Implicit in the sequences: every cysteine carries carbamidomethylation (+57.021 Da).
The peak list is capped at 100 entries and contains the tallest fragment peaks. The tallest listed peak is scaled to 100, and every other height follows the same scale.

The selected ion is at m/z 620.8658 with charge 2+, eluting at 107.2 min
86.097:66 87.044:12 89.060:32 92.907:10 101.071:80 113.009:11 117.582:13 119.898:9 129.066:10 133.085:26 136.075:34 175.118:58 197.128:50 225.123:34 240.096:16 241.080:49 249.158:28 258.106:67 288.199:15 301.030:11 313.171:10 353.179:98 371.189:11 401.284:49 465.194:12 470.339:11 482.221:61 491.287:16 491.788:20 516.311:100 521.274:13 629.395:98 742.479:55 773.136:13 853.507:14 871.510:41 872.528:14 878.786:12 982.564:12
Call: QIQELIDLLR
How sure: near certain, 99%
Other contenders: none
Monoisotopic mass: 1239.7187 Da; Matched intensity: 70%; Cleavages seen: 7 of 9; Observed mass: 1239.717 Da; Order not fixed by the main ion series: Q1-Q3
Labelled peaks:
86.097 → imm L/I
101.071 → a1
175.118 → y1
225.123 → b2-NH3
240.096 → int. QE-H2O
258.106 → int. QE
288.199 → y2
353.179 → b3-NH3
371.189 → int. IQE
401.284 → y3
482.221 → b4-NH3
491.287 → y8-H2O++
491.788 → y8-H2O++ M+1
516.311 → y4
629.395 → y5
742.479 → y6
853.507 → y7-H2O
871.510 → y7

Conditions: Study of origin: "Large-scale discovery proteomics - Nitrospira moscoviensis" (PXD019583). The sample under study is from Nitrospira moscoviensis. The sample: run type: fraction series; strain: M-1; genome: NZ_CP011801.1; material: cells; medium: NOB mineral salts medium with nitrite; setting: membrane bioreactor, steady state; extract: soluble protein fraction, high pH reversed-phase fractionated; fraction: high pH fraction 7. Cleaved with trypsin. The mass spectrometer used for acquisition was Q Exactive.